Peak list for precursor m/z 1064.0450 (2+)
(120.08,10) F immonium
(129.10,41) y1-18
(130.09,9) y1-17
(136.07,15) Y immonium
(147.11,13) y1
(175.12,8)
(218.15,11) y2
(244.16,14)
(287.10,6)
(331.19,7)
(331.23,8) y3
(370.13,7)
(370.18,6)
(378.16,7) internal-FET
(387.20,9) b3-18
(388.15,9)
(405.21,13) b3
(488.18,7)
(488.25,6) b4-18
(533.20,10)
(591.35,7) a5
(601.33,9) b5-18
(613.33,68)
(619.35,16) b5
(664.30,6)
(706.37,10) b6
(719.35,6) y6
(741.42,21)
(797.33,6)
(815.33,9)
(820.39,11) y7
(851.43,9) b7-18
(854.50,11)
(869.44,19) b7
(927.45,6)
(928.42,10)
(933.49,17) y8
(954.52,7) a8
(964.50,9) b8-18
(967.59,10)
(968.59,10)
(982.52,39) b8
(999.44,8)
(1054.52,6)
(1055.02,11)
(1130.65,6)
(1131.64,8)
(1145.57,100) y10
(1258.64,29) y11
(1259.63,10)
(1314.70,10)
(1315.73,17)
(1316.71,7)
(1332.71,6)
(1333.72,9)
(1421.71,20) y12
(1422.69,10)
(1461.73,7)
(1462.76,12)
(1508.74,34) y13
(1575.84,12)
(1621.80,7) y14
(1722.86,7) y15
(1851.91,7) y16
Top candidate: KFETLSYLPDLTD(cam)SELAK (confidence 40%); or KFETLSYLPDLTDSE(cam)LAK (confidence 35%)
Too few site-determining ions to place the modification firmly.
Neutral mass: 2126.075 Da

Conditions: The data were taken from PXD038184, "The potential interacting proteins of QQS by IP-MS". The sample material stems from Arabidopsis thaliana. The sample: material: anthers; time: flower stage 12-15; extract: immunoprecipitate. The proteins were cleaved with trypsin. Instrument and fragmentation method: LTQ, HCD.